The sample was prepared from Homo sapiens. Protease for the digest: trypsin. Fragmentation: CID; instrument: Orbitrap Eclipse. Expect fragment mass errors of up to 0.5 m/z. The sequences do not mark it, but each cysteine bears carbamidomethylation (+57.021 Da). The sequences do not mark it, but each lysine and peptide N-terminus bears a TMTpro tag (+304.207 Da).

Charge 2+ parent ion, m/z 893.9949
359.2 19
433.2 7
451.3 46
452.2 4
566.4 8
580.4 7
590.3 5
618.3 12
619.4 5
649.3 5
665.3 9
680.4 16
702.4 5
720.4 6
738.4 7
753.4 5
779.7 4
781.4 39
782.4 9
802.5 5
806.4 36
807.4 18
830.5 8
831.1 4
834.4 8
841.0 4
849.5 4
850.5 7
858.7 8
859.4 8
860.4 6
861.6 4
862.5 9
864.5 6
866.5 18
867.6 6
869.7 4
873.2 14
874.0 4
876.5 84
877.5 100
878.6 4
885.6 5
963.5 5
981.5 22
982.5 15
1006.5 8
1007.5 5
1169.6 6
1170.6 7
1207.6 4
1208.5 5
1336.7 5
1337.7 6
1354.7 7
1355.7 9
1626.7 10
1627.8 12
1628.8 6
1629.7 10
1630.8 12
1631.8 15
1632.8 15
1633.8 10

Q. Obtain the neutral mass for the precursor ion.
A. From (m/z − 1.00728) × 2 we get 1785.975 Da.

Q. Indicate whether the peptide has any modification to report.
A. No reportable modification.

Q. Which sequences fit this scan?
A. QGQYLSPEEK (prob. 99%)

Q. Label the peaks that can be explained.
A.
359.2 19 ?
433.2 7 ?
451.3 46 y1
452.2 4 y1 isotope
566.4 8 ?
580.4 7 y2
590.3 5 a3
618.3 12 b3
619.4 5 b3 isotope
649.3 5 y8++
665.3 9 ?
680.4 16 ?
702.4 5 ?
720.4 6 ?
738.4 7 ?
753.4 5 a4
779.7 4 ?
781.4 39 b4
782.4 9 b4 isotope
802.5 5 ?
806.4 36 y4
807.4 18 y4 isotope
830.5 8 ?
831.1 4 ?
834.4 8 ?
841.0 4 ?
849.5 4 ?
850.5 7 ?
858.7 8 ?
859.4 8 ?
860.4 6 ?
861.6 4 ?
862.5 9 ?
864.5 6 ?
866.5 18 a5
867.6 6 ?
869.7 4 ?
873.2 14 ?
874.0 4 ?
876.5 84 b5-H2O
877.5 100 b5-NH3
878.6 4 b5-NH3 isotope
885.6 5 ?
963.5 5 b6-H2O
981.5 22 b6
982.5 15 b6 isotope
1006.5 8 y6
1007.5 5 y6 isotope
1169.6 6 y7
1170.6 7 ?
1207.6 4 b8
1208.5 5 ?
1336.7 5 ?
1337.7 6 y9-NH3
1354.7 7 y9
1355.7 9 ?
1626.7 10 ?
1627.8 12 ?
1628.8 6 ?
1629.7 10 ?
1630.8 12 ?
1631.8 15 ?
1632.8 15 ?
1633.8 10 ?